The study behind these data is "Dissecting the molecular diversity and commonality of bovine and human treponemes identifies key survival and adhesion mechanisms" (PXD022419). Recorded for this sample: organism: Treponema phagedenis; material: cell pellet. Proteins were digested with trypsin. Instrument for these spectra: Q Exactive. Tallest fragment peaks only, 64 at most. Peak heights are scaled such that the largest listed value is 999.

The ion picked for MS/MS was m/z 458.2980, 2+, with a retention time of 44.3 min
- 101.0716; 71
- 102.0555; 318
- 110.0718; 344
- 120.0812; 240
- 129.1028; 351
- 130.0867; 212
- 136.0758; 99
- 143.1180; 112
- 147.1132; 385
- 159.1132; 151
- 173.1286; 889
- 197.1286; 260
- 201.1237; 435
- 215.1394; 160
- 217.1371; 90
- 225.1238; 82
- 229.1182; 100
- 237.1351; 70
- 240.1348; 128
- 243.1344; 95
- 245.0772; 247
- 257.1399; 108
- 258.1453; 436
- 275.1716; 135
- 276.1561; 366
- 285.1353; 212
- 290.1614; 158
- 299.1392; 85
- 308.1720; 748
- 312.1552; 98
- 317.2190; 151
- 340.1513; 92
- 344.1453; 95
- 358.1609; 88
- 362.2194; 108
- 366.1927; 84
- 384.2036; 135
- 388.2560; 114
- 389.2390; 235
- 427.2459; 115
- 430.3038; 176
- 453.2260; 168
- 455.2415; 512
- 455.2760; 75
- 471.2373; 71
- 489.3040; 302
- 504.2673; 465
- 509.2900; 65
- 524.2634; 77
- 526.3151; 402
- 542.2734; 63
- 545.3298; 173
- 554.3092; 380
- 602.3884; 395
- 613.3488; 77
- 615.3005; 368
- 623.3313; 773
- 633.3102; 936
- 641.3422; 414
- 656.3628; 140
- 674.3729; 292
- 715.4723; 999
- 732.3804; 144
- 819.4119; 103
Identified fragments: 147.1132: y(1), 275.1716: y(3), 388.2560: y(4), 489.3040: y(5), 602.3884: y(6), 715.4723: y(7), 201.1237: b(2), 129.1028: y(1)-H2O, 130.0867: y(1)-NH3, 258.1453: y(3)-NH3, 173.1286: a(2)
Top candidate: TVILTLGAK, 0.99
Formula: C42H78N10O12
Calculated mass: 914.5801 Da
Precursor error: +1.5 ppm
Intensity explained: 29%
Bond coverage: 6 of 8
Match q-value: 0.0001
Protein match: Ribokinase (rbsK, A0A0B7GQJ8)
Precursor neutral mass: 914.581 Da
Probably co-isolated: AVHFVSVEDIEK, charge 3, m/z 458.24; its peaks: 276.1561: y(2), 308.1720: b(3), 389.2390: y(3), 455.2415: b(4), 504.2673: y(4), 554.3092: b(5), 633.3102: y(5), 641.3422: b(6), 732.3804: y(6), 819.4119: y(7)